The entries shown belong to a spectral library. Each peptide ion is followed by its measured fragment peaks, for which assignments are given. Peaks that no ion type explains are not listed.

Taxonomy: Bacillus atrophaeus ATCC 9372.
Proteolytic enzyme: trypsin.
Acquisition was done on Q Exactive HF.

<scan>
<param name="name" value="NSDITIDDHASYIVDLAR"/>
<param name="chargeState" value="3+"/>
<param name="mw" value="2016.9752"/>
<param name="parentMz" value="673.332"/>
<mzs>174.087 175.119 185.055 187.144 197.130 201.124 202.082 215.139 229.118 317.109 359.239 474.267 572.813 573.330 630.328 686.417 687.833 744.372 794.901 849.478 851.440 851.939 908.958 936.512 943.474 1007.551 1374.665</mzs>
<intensities>310 354 208 250 117 162 817 232 196 434 492 239 155 498 291 262 347 465 903 210 240 327 267 999 151 850 310</intensities>
<ann>"a2" "y1" "b2-NH3" "internal-IT-CO" "internal-IT-H2O" "internal-DI-CO" "b2" "internal-IT" "internal-DI" "b3" "y3" "y4" "y10++" "y5" "y11++" "y6" "y12++" "y13++" "y14++" "y7" "y15++" "y15++ isotope" "y16++" "y8" "y17-H2O++" "y9" "y12"</ann>
</scan>
Posterior probability: 99%